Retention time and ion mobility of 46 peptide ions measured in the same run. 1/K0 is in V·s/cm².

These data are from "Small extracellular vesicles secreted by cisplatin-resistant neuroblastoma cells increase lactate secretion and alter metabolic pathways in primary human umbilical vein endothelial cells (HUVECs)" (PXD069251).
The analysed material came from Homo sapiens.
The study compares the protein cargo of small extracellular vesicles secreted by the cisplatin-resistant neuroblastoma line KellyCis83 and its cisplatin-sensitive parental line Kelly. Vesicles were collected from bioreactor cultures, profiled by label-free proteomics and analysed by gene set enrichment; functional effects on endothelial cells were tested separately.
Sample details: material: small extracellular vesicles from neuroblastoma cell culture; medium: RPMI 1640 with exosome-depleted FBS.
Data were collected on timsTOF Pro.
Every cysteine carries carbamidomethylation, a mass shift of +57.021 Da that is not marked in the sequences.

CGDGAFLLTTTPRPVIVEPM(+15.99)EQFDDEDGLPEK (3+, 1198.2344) RT 45.5 min; 1/K0 = 1.107
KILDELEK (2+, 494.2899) RT 19.4 min; 1/K0 = 0.855
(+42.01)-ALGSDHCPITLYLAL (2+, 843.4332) RT 56.6 min; 1/K0 = 1.052
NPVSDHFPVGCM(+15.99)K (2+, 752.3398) RT 20.3 min; 1/K0 = 0.997
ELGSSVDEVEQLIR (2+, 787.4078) RT 43.4 min; 1/K0 = 1.024
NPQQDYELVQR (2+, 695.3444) RT 20.3 min; 1/K0 = 0.968
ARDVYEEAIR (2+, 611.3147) RT 15.8 min; 1/K0 = 0.914
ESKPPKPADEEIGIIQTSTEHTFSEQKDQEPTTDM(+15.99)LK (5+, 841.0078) RT 30.9 min; 1/K0 = 1.017
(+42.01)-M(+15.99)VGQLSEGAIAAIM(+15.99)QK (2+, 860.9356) RT 45.0 min; 1/K0 = 1.202
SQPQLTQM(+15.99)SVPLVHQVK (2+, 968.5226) RT 25.9 min; 1/K0 = 1.145
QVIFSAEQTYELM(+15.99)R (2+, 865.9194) RT 34.3 min; 1/K0 = 1.079
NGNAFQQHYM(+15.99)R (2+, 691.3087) RT 10.7 min; 1/K0 = 0.968
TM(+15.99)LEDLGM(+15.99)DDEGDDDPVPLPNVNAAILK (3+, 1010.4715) RT 48.8 min; 1/K0 = 1.029
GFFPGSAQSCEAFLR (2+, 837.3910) RT 40.1 min; 1/K0 = 1.053
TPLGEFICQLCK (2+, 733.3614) RT 46.2 min; 1/K0 = 0.998
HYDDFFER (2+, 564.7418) RT 23.2 min; 1/K0 = 0.886
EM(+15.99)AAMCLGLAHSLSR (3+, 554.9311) RT 28.7 min; 1/K0 = 0.881
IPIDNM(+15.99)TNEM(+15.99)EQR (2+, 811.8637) RT 14.8 min; 1/K0 = 1.024
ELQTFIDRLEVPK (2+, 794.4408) RT 39.1 min; 1/K0 = 1.070
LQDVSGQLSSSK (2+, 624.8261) RT 16.2 min; 1/K0 = 0.919
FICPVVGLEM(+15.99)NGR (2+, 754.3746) RT 34.9 min; 1/K0 = 1.018
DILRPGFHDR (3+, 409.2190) RT 17.0 min; 1/K0 = 0.753
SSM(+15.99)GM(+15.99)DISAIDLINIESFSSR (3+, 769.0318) RT 50.9 min; 1/K0 = 0.997
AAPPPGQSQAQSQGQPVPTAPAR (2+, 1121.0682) RT 16.6 min; 1/K0 = 1.208
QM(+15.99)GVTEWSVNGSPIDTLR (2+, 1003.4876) RT 38.9 min; 1/K0 = 1.140
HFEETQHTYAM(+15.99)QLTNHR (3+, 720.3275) RT 13.7 min; 1/K0 = 0.953
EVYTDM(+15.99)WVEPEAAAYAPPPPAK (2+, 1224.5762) RT 38.4 min; 1/K0 = 1.273
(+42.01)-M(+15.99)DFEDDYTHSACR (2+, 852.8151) RT 24.4 min; 1/K0 = 1.065
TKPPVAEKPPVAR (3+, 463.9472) RT 10.8 min; 1/K0 = 0.869
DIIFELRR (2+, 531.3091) RT 31.5 min; 1/K0 = 0.866
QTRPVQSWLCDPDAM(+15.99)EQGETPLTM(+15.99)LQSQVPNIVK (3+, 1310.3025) RT 47.5 min; 1/K0 = 1.123
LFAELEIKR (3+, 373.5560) RT 28.3 min; 1/K0 = 0.726
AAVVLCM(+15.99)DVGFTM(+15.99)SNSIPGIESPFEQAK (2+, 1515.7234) RT 48.5 min; 1/K0 = 1.401
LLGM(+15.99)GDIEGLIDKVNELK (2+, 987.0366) RT 49.5 min; 1/K0 = 1.169
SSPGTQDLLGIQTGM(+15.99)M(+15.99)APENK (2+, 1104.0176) RT 30.5 min; 1/K0 = 1.195
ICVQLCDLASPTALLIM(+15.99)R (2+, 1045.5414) RT 52.5 min; 1/K0 = 1.191
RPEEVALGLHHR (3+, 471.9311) RT 11.0 min; 1/K0 = 0.798
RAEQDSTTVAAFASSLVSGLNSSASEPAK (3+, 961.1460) RT 47.5 min; 1/K0 = 1.176
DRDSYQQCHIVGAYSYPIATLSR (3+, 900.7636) RT 34.2 min; 1/K0 = 0.981
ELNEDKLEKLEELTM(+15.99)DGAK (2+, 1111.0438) RT 32.9 min; 1/K0 = 1.228
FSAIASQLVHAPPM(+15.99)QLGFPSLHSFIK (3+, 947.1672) RT 47.2 min; 1/K0 = 1.162
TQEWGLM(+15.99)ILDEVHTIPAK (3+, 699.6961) RT 46.1 min; 1/K0 = 0.950
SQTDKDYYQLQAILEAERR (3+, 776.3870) RT 34.6 min; 1/K0 = 1.003
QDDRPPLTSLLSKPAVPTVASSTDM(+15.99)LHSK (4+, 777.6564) RT 35.1 min; 1/K0 = 1.072
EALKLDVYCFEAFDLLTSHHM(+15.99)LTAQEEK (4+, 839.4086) RT 48.2 min; 1/K0 = 1.029
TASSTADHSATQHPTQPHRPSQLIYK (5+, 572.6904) RT 12.0 min; 1/K0 = 0.898